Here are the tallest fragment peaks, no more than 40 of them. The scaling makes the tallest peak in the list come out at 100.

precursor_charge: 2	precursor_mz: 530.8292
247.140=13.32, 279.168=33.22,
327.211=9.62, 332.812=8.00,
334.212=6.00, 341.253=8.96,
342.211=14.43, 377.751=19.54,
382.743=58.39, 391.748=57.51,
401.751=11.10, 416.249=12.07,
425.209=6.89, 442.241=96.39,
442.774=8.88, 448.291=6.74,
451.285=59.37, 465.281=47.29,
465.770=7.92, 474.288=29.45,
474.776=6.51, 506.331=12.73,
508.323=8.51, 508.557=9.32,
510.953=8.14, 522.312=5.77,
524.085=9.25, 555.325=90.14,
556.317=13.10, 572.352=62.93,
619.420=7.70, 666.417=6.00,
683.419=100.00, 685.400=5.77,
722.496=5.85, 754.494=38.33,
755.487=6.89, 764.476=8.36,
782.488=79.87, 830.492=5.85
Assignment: RGIDIKVFL
How sure: secure, 99%
PTMs: none; Monoisotopic mass: 1059.6441 Da; Explained intensity: 68%; Organism: Mus musculus; Measured neutral mass: 1059.644 Da
Marked peaks: 279.168 -> y2, 327.211 -> b3, 341.253 -> int IKV, 342.211 -> b6^2, 382.743 -> b7-18^2, 391.748 -> b7^2, 425.209 -> b4-17, 442.241 -> b4, 465.281 -> b8^2, 506.331 -> y4, 522.312 -> p-17^2, 555.325 -> b5, 619.420 -> y5, 683.419 -> b6, 754.494 -> a7, 764.476 -> b7-18, 782.488 -> b7, 830.492 -> y7-17

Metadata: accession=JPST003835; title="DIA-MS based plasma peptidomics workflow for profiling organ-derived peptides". The biological source of the sample is Mus musculus. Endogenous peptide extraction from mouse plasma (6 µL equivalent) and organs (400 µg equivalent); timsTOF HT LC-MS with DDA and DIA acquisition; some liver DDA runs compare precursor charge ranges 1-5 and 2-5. Recorded for this sample: material: plasma; extract: endogenous peptide extract. Enzyme field: none; sample not digested. Analysis was carried out on timsTOF HT.